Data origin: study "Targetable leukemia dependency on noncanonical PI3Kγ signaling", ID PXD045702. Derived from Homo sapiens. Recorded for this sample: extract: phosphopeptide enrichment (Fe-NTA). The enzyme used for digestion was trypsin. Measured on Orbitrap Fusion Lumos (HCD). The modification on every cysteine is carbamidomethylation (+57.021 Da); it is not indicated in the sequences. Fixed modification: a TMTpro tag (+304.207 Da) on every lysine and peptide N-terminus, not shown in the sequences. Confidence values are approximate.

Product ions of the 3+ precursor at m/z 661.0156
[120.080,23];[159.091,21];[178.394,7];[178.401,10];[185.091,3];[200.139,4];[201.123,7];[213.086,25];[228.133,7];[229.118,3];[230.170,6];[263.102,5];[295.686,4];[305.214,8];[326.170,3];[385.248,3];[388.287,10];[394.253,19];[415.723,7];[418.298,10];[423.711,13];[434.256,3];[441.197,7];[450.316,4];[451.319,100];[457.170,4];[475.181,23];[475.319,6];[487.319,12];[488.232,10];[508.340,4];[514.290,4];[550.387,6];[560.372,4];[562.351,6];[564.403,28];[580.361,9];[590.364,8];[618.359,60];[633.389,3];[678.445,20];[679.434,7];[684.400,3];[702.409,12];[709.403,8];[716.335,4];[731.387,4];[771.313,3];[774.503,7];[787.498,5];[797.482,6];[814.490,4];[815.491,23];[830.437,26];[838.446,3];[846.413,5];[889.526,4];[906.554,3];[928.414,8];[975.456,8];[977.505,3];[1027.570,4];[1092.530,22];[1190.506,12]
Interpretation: IS[Phospho]MPDFDLNLK
Probability: 99%
Mass error: -2.0 ppm; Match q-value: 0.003; Organism: Homo sapiens; Order not shown by the fragments: S2-M3, P4-D5
Fragment ions:
[120.080,23] (imm F);[159.091,21] (none);[178.394,7] (none);[178.401,10] (none);[185.091,3] (internal PD-CO);[200.139,4] (internal LN-CO);[201.123,7] (internal DL-CO);[213.086,25] (internal PD);[228.133,7] (internal LN);[229.118,3] (internal DL);[230.170,6] (none);[263.102,5] (internal DF);[295.686,4] (none);[305.214,8] (cleaved tag);[326.170,3] (none);[385.248,3] (none);[388.287,10] (none);[394.253,19] (none);[415.723,7] (none);[418.298,10] (b1);[423.711,13] (none);[434.256,3] (none);[441.197,7] (none);[450.316,4] (none);[451.319,100] (y1);[457.170,4] (none);[475.181,23] (internal PDFD);[475.319,6] (none);[487.319,12] (b2-H3PO4);[488.232,10] (none);[508.340,4] (none);[514.290,4] (none);[550.387,6] (none);[560.372,4] (none);[562.351,6] (none);[564.403,28] (y2);[580.361,9] (none);[590.364,8] (none);[618.359,60] (b3-H3PO4);[633.389,3] (none);[678.445,20] (y3);[679.434,7] (none);[684.400,3] (none);[702.409,12] (none);[709.403,8] (none);[716.335,4] (b3);[731.387,4] (none);[771.313,3] (none);[774.503,7] (y4-NH3);[787.498,5] (none);[797.482,6] (none);[814.490,4] (none);[815.491,23] (none);[830.437,26] (b5-H3PO4);[838.446,3] (none);[846.413,5] (none);[889.526,4] (y5-NH3);[906.554,3] (y5);[928.414,8] (b5);[975.456,8] (none);[977.505,3] (b6-H3PO4);[1027.570,4] (none);[1092.530,22] (b7-H3PO4);[1190.506,12] (b7)